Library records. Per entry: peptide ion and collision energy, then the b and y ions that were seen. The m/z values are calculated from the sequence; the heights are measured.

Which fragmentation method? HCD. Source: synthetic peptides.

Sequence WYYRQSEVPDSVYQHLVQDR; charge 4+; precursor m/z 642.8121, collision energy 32
(175.119, 324) = y1+
(384.212, 172) = y6++
(418.204, 172) = y3+
(486.244, 372) = y12+++
(517.273, 323) = y4+
(529.773, 65) = y8++
(579.307, 50) = y9++
(622.823, 393) = y10++
(630.357, 386) = y5+
(680.336, 318) = y11++
(728.863, 1000) = y12++
(740.366, 235) = y18+++
(767.416, 467) = y6+
(794.721, 90) = y19+++
(842.918, 69) = y14++
(895.474, 237) = y7+
(1013.448, 631) = b7+
(1058.538, 234) = y8+
(1112.516, 232) = b8+

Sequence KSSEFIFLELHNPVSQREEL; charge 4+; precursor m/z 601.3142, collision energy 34
(132.102, 267) = y1+
(216.134, 31) = b2+
(303.166, 49) = b3+
(432.209, 134) = b4+
(479.254, 55) = y8++
(536.275, 23) = y9++
(579.277, 529) = b5+
(604.805, 138) = y10++
(661.347, 120) = y11++
(666.353, 178) = b11++
(674.347, 137) = y5+
(692.361, 476) = b6+
(723.375, 665) = b12++
(725.868, 176) = y12++
(761.379, 1000) = y6+
(771.901, 55) = b13++
(782.410, 263) = y13++
(839.430, 189) = b7+
(855.944, 216) = y14++
(860.447, 48) = y7+
(957.500, 377) = y8+
(1071.543, 159) = y9+
(1071.553, 159) = b18++
(1081.556, 26) = b9+
(1194.641, 45) = b10+
(1208.602, 32) = y10+

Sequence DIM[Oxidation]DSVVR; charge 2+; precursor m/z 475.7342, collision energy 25
(175.119, 75) = y1+
(229.118, 228) = b2+
(274.187, 64) = y2+
(361.679, 349) = y6++
(373.256, 53) = y3+
(376.154, 89) = b3+
(418.221, 99) = y7++
(460.288, 150) = y4+
(491.181, 23) = b4+
(575.315, 482) = y5+
(578.213, 17) = b5+
(677.281, 4) = b6+
(722.350, 1000) = y6+
(776.349, 4) = b7+

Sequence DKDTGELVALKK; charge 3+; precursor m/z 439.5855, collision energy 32
(147.113, 230) = y1+
(230.168, 97) = y4++
(244.129, 96) = b2+
(275.208, 385) = y2+
(279.702, 96) = y5++
(323.638, 62) = b6++
(336.244, 49) = y6++
(359.156, 82) = b3+
(380.180, 18) = b7++
(388.292, 216) = y3+
(429.276, 17) = y8++
(459.329, 1000) = y4+
(460.204, 25) = b4+
(479.800, 24) = y9++
(517.225, 104) = b5+
(537.314, 60) = y10++
(558.397, 538) = y5+
(601.361, 20) = y11++
(646.268, 459) = b6+
(671.481, 144) = y6+
(759.352, 282) = b7+
(800.524, 18) = y7+
(857.545, 42) = y8+

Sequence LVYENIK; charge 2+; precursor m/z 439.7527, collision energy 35
(147.113, 265) = y1+
(213.160, 213) = b2+
(260.197, 111) = y2+
(374.240, 194) = y3+
(503.282, 158) = y4+
(666.346, 1000) = y5+
(765.414, 228) = y6+

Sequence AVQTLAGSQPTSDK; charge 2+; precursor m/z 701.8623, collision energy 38
(147.113, 370) = y1+
(171.113, 273) = b2+
(262.140, 52) = y2+
(299.171, 189) = b3+
(349.172, 174) = y3+
(400.219, 132) = b4+
(450.219, 88) = y4+
(547.272, 1000) = y5+
(762.363, 78) = y7+
(819.384, 300) = y8+
(890.421, 366) = y9+
(1003.505, 130) = y10+

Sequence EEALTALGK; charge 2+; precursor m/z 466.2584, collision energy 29
(147.113, 51) = y1+
(204.134, 343) = y2+
(245.155, 8) = y5++
(259.092, 117) = b2+
(301.697, 32) = y6++
(317.218, 241) = y3+
(330.130, 39) = b3+
(337.216, 14) = y7++
(388.255, 352) = y4+
(489.303, 1000) = y5+
(602.387, 348) = y6+
(673.424, 509) = y7+
(802.467, 33) = y8+

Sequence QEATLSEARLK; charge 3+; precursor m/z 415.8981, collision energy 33
(147.113, 282) = y1+
(244.171, 41) = y4++
(258.108, 27) = b2+
(260.197, 65) = y2+
(352.208, 206) = y6++
(408.751, 115) = y7++
(459.274, 41) = y8++
(487.335, 438) = y4+
(494.793, 46) = y9++
(616.378, 369) = y5+
(703.410, 1000) = y6+
(816.494, 208) = y7+
(917.541, 36) = y8+

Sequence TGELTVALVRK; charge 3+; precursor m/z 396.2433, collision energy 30
(147.113, 208) = y1+
(159.076, 332) = b2+
(258.187, 77) = y4++
(288.119, 184) = b3+
(293.705, 186) = y5++
(303.214, 94) = y2+
(343.240, 113) = y6++
(393.763, 228) = y7++
(401.203, 137) = b4+
(402.282, 345) = y3+
(450.305, 322) = y8++
(514.827, 166) = y9++
(515.366, 474) = y4+
(543.338, 711) = y10++
(586.404, 1000) = y5+
(685.472, 405) = y6+
(786.520, 365) = y7+
(899.604, 55) = y8+

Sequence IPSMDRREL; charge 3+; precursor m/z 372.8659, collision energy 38
(132.102, 205) = y1+
(287.177, 878) = y4++
(410.211, 197) = y6++
(417.246, 258) = y3+
(453.727, 1000) = y7++
(493.248, 160) = b8++
(502.253, 795) = y8++
(573.347, 190) = y4+

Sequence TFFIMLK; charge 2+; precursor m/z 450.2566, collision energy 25
(147.113, 31) = y1+
(249.123, 250) = b2+
(260.197, 60) = y2+
(326.199, 15) = y5++
(391.237, 102) = y3+
(396.192, 30) = b3+
(399.733, 44) = y6++
(504.321, 133) = y4+
(509.276, 9) = b4+
(640.316, 6) = b5+
(651.390, 1000) = y5+
(798.458, 112) = y6+

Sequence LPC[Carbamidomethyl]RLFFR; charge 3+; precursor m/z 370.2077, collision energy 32
(175.119, 177) = y1+
(211.144, 7) = b2+
(264.142, 10) = b4++
(322.187, 55) = y2+
(369.724, 44) = y5++
(449.739, 521) = y6++
(467.752, 5) = b7++
(469.256, 71) = y3+
(498.266, 1000) = y7++
(527.276, 18) = b4+
(582.340, 127) = y4+

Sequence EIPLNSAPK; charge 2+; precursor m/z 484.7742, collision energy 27
(147.113, 7) = y1+
(243.134, 69) = b2+
(244.166, 38) = y2+
(315.203, 9) = y3+
(340.187, 1) = b3+
(363.711, 1000) = y7++
(402.235, 19) = y4+
(420.253, 3) = y8++
(516.278, 82) = y5+
(629.362, 56) = y6+
(726.414, 472) = y7+

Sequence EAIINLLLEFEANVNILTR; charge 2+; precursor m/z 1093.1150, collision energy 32
(175.119, 156) = y1+
(201.087, 403) = b2+
(276.167, 164) = y2+
(314.171, 503) = b3+
(389.251, 248) = y3+
(427.255, 176) = b4+
(502.335, 94) = y4+
(541.298, 311) = b5+
(616.378, 316) = y5+
(654.382, 424) = b6+
(715.446, 136) = y6+
(767.466, 198) = b7+
(829.489, 262) = y7+
(880.550, 41) = b8+
(900.526, 538) = y8+
(1009.593, 30) = b9+
(1029.569, 608) = y9+
(1176.637, 854) = y10+
(1305.680, 993) = y11+
(1418.764, 1000) = y12+
(1531.848, 560) = y13+
(1644.932, 135) = y14+
(1758.975, 172) = y15+